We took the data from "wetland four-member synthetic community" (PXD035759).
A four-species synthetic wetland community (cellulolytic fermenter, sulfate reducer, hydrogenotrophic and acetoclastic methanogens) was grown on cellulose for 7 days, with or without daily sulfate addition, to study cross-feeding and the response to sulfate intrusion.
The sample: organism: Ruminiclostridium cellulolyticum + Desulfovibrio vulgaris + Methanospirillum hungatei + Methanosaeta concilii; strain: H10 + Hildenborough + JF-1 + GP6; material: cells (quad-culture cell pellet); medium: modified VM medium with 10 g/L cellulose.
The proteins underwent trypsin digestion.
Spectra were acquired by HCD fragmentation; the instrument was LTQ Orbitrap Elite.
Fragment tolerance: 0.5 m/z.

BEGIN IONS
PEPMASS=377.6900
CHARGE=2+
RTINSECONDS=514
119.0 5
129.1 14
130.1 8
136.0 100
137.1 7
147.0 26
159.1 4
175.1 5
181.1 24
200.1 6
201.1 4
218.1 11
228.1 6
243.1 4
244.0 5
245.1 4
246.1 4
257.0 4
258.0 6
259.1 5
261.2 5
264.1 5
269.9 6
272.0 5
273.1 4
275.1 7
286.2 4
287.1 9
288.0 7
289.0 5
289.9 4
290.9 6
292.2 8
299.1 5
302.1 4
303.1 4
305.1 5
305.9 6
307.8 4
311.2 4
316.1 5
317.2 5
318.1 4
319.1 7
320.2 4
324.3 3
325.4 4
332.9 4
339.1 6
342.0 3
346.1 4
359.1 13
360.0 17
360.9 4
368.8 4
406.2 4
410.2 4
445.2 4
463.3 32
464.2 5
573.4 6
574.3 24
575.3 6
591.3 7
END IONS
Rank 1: YQGSTAK
Conf.: 99%
Formula: C32H51N9O12
Calculated monoisotopic mass: 753.3657 Da
Precursor mass error: -0.4 ppm
Intensity explained: 31%
Bond coverage: 5 of 6
Protein match: peptidylprolyl isomerase (Ccel_3089, B8I055)
Peak assignments: y1-H2O = 129.1, y1 = 147.0, y2-H2O = 200.1, y2 = 218.1, a2 = 264.1, b2-NH3 = 275.1, y6-H2O²⁺ = 287.1, b2 = 292.2, y3 = 319.1, y4 = 406.2, y5-H2O = 445.2, y5 = 463.3, y5 isotope = 464.2, y6-NH3 = 574.3, y6-NH3 isotope = 575.3